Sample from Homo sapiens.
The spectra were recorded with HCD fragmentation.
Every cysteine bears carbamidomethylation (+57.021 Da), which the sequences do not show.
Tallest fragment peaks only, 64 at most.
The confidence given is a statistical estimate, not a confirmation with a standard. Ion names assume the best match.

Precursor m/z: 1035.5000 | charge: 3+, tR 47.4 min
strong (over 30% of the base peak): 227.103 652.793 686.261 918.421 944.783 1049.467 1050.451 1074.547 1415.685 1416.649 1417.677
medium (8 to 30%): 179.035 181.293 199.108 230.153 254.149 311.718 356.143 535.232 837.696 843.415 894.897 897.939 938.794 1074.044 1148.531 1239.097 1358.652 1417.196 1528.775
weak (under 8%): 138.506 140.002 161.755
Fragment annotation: {"y9+": 918.421, "y27+++": 944.783, "internal-PEESQD": 686.261, "y27++": 1416.649, "y10+": 1049.467, "y21++ isotope": 1074.547, "internal-PE": 227.103, "y14+": 1415.685, "y21++": 1074.044, "y11+": 1148.531, "y24++": 1239.097, "y13+": 1358.652, "internal-PEE": 356.143, "y17++": 897.939, "y5+": 535.232, "b3-H2O+": 254.149, "y15+": 1528.775, "internal-PE-CO": 199.108}
Possible identities:
1. ASIPEESQDPAALHELGPLVMPSQAGSDEK picked at isotope +1: good, 85%
PTMs: none | Calculated monoisotopic mass: 3102.4816 Da | Matched intensity: 72% | Protein: Protein phosphatase Slingshot homolog 1 (SSH1, Q8WYL5) | Residues: 853-882 | Taxon: Homo sapiens | Precursor neutral mass: 3103.478 Da (M+1 peak)